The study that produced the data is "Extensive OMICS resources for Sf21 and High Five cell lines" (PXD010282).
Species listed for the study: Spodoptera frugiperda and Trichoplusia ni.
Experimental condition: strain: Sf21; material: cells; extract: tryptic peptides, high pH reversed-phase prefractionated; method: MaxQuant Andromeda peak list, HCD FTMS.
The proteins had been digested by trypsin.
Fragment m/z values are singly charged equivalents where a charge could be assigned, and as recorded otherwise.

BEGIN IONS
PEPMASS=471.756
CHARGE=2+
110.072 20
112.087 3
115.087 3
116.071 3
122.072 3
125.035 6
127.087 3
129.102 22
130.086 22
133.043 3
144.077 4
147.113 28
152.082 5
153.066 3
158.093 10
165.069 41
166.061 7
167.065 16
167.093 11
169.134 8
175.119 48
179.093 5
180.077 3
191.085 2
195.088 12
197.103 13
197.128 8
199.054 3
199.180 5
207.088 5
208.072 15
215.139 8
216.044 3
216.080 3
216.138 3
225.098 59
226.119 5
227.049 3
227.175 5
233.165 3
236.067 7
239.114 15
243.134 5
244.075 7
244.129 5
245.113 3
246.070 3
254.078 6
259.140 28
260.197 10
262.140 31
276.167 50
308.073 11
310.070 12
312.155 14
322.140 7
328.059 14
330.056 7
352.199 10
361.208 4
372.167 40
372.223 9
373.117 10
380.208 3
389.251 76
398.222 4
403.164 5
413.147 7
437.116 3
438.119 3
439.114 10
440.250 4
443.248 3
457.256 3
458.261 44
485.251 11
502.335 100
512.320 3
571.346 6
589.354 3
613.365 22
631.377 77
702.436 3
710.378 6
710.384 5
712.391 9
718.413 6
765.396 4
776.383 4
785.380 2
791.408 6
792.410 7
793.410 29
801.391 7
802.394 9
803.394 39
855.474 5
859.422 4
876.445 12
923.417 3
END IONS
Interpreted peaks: [(147.113, "y1 +K"), (262.140, "y2 +D"), (361.208, "y3 +V"), (458.261, "y4 +P"), (571.346, "y5 +I"), (718.413, "y6 +F"), (855.474, "y7 +H"), (225.098, "b2 +SH"), (372.167, "b3 +F"), (485.251, "b4 +I"), (129.102, "y1-H2O"), (130.086, "y1-NH3"), (244.129, "y2-H2O"), (245.113, "y2-NH3"), (440.250, "y4-H2O"), (207.088, "b2-H2O"), (197.103, "a2"), (457.256, "a4"), (312.155, "int. PVD"), (110.072, "imm(H)")]
Best hit: SHFIPVDK 99%
Mods: none; Formula: C44H67N11O12; Matched intensity: 27%; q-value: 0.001; Observed mass: 941.497 Da